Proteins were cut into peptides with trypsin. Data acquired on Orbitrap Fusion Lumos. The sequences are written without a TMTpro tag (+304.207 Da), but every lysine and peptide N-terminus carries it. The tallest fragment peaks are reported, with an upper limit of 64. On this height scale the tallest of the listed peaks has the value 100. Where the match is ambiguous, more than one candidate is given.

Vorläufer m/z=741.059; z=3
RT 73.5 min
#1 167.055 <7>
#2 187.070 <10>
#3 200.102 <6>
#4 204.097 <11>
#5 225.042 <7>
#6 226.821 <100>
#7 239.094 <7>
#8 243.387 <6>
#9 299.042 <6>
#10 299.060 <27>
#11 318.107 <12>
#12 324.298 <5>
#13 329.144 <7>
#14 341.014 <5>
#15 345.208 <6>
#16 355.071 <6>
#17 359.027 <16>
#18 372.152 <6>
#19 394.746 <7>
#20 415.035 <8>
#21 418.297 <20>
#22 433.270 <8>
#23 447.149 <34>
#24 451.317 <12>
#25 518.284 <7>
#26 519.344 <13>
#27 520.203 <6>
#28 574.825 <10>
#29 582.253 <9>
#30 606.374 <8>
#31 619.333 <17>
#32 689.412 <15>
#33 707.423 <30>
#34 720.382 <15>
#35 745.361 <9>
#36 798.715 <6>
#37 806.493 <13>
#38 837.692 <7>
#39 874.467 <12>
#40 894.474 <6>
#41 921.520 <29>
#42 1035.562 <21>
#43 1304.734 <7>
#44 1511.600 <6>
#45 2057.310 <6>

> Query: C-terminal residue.
N, that is, asparagine.

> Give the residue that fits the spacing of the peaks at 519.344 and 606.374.
A gap of 87.030 fits serine (S), residue mass 87.032.

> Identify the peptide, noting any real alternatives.
LTSTVDNLGVAQENLSAAN
Estimated probability: 0.99

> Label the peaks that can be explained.
204.097 (y(2)); 418.297 (b(1)); 519.344 (b(2)); 606.374 (b(3)); 707.423 (b(4)); 806.493 (b(5)); 921.520 (b(6)); 1035.562 (b(7)); 1304.734 (b(10)); 187.070 (y(2)-NH3); 689.412 (b(4)-H2O); 329.144 (internal VDN); 372.152 (internal QEN)

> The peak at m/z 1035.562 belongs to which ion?
The annotation at m/z 1035.562 is b(7), which stands for the first 7 residues (LTSTVDN), charge 1+.

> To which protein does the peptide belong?
Flagellin (fliC5, Q6H8R3), residues 215 to 233; the same sequence is also encoded elsewhere (other genes: 1).

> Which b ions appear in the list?
b1, b2, b3, b4, b5, b6, b7 and b10.

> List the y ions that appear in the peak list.
y2.